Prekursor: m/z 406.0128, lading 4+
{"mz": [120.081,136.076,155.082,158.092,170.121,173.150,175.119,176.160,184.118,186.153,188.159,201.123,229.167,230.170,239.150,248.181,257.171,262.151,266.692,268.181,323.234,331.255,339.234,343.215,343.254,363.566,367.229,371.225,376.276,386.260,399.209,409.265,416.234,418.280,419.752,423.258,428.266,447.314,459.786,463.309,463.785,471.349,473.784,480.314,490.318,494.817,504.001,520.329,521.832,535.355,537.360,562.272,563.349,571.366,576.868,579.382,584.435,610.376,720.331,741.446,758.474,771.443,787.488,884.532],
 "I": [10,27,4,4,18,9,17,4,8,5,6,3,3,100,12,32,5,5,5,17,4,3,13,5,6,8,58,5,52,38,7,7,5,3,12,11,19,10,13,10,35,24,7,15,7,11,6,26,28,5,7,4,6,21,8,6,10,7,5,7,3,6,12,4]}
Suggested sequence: [TMT6plex]-HLVVRPGLGSK[TMT6plex], secure
Modifications: a TMT 6/10/11-plex tag on the N-terminus and a TMT 6/10/11-plex tag on K11
Monoisotopic mass: 1620.0241 Da
Bond coverage: 8 of 10
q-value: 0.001
Cleavage: one end was not made by the enzyme
Labelled peaks:
| m/z | ion |
|---|---|
| 184.118 | b1^2 |
| 230.170 | cleaved tag |
| 339.234 | a1 |
| 367.229 | b1 |
| 376.276 | y1 |
| 409.265 | b5-NH3^2 |
| 463.309 | y2 |
| 463.785 | y7-NH3^2 |
| 480.314 | b2 |
| 494.817 | b7^2 |
| 520.329 | y3 |
| 521.832 | y8^2 |
| 571.366 | y9^2 |
| 579.382 | b3 |
| 787.488 | y6 |

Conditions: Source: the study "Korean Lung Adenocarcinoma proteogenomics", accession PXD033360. Species of origin: Homo sapiens. Conditions of this sample: material: lung tissue; clinical group: never-smoker lung adenocarcinoma without EGFR or ALK alteration; extract: tryptic peptides, high-pH reversed-phase fraction, global proteome; fraction: 24. Protease: trypsin. Fragmentation: HCD; instrument: Q Exactive.